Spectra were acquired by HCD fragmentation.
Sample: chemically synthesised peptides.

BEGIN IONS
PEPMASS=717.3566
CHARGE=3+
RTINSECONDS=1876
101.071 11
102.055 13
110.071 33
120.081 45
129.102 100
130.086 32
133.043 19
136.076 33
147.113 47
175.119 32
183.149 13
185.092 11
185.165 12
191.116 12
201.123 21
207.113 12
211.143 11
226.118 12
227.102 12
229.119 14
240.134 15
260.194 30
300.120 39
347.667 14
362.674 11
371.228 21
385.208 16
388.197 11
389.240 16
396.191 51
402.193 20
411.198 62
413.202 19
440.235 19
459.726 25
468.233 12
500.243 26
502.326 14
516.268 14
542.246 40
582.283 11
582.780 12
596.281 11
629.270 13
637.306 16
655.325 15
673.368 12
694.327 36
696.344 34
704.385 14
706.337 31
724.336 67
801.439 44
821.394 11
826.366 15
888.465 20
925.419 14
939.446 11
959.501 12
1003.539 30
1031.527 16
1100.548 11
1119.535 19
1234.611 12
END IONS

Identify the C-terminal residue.
Lysine, symbol K.

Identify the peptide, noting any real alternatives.
#1 VEDRHSPPLC[+57.0215]ASPSDIELK - 99%

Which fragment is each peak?
129.10 y1-H2O, 724.34 b6, 411.20 b7++, 147.11 y1, 801.44 y7, 542.25 internal-PSDIE, 300.12 internal-PSD, 696.34 a6, 110.07 Imm-H, 130.09 y1-NH3, 706.34 b6-H2O, 1003.54 a9, 260.19 y2, 500.24 b4, 459.73 b8++, 201.12 a2, 371.23 y3-H2O, 888.47 y8, 402.19 b7-H2O++, 413.20 internal-PSDI, 133.04 Imm-C(cam), 1119.54 y10, 1031.53 b9, 389.24 y3, 637.31 b5, 655.33 internal-PSDIEL, 516.27 b9++, 229.12 b2, 704.39 y6, 502.33 y4, 183.15 internal-PL-CO, 102.06 Imm-E, 959.50 y9, 185.09 internal-SP, 821.39 b7, 596.28 b10++, 211.14 internal-PL, 362.67 b6++

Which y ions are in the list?
y1, y2, y3, y4, y6, y7, y8, y9 and y10.

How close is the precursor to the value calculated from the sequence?
The calculated value is m/z 717.3564, and the resulting error is +0.3 ppm.

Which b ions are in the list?
b2, b4, b5, b6, b7, b8, b9 and b10.